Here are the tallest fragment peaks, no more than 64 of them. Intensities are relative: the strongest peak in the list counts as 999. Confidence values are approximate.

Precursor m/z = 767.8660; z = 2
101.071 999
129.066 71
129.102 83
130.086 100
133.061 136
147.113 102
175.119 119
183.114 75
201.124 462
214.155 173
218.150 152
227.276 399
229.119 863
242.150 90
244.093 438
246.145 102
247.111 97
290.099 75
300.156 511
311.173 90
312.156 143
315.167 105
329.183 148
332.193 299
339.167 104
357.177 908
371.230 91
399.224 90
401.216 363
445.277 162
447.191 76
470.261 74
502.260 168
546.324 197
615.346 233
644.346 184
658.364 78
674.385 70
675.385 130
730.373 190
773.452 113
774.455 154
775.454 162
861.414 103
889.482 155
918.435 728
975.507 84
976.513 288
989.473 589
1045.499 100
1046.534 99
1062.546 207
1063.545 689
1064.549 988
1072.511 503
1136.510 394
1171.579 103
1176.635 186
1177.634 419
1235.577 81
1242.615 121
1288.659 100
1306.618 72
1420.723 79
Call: IDAVM[+15.9949]AGMDITPER, 80%; alternatively VEAVM[+15.9949]AGMDITPER, 10%
The fragments do not clearly separate these candidates.
Interpreted peaks under the best match: {"175.119": "y1", "201.124": "a2", "229.119": "b2", "300.156": "b3", "371.230": "a4", "399.224": "b4", "401.216": "y3", "502.260": "y4", "615.346": "y5", "730.373": "y6", "861.414": "y7", "918.435": "y8", "989.473": "y9", "1072.511": "y10-CH4SO", "1136.510": "y10", "1171.579": "y11-CH4SO", "1235.577": "y11", "1242.615": "y12-CH4SO", "1306.618": "y12"}

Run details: Protease used: trypsin. Frag. method: HCD.